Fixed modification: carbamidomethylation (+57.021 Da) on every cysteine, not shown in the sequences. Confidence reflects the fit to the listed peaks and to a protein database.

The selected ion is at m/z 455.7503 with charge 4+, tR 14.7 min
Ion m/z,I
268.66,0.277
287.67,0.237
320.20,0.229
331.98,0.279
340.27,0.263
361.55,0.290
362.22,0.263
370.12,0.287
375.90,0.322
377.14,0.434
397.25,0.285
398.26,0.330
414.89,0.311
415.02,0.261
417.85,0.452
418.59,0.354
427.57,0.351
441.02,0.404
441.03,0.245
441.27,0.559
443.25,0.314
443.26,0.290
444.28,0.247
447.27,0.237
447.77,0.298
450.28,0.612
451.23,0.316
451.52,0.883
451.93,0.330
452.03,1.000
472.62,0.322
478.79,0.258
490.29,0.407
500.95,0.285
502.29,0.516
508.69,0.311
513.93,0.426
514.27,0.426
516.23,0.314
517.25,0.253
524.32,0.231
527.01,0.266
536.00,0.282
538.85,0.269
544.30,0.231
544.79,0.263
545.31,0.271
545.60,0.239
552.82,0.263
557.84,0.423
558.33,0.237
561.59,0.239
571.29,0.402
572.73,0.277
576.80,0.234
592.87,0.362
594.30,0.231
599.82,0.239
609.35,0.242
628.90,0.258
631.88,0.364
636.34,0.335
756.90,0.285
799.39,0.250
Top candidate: NHREVNYIDKIKKY [moderate, 75%]
Neutral mass: 1818.972 Da
Peak identities:
- 451.52: parent-H2O^4
- 513.93: b8^2
- 571.29: b9^2
- 592.87: y9^2
- 636.34: b5
- 375.90: b6^2
- 536.00: y8^2

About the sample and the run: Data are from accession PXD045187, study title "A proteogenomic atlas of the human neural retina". The specimen is from Homo sapiens. Conditions of this sample: material: neural retina; clinical group: healthy (no visual impairment). Enzyme used for proteolysis: chymotrypsin. MS instrument: timsTOF Pro 2. Expect fragment mass errors of up to 0.5 m/z.